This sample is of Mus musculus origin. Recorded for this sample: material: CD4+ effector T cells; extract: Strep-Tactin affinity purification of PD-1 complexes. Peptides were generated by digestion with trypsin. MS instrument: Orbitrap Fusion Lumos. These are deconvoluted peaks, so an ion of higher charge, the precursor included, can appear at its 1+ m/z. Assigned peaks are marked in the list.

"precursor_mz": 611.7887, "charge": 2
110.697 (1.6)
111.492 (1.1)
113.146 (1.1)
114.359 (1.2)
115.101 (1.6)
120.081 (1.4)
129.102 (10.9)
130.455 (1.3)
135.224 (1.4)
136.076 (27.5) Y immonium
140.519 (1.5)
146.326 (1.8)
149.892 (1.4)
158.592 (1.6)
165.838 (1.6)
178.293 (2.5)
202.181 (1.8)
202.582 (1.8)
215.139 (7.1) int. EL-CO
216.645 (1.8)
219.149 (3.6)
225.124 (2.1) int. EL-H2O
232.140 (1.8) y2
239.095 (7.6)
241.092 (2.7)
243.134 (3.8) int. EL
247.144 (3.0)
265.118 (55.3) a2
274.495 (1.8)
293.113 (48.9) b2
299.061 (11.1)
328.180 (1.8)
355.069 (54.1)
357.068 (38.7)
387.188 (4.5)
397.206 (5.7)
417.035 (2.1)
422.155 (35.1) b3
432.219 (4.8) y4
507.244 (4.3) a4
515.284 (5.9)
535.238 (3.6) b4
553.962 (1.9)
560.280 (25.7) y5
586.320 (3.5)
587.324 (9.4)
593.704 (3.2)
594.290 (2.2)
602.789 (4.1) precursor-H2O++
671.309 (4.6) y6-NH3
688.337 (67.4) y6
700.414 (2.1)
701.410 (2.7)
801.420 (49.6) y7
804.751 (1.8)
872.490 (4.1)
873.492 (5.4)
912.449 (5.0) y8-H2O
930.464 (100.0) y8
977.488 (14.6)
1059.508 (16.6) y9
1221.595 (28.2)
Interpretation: YEELQQT[Formyl]AGR (confidence 90%)
Modifications: formylation on T7
Precursor error: +0.2 ppm
Matched intensity: 64%
Cleavages seen: 7 of 9
Observed mass: 1221.563 Da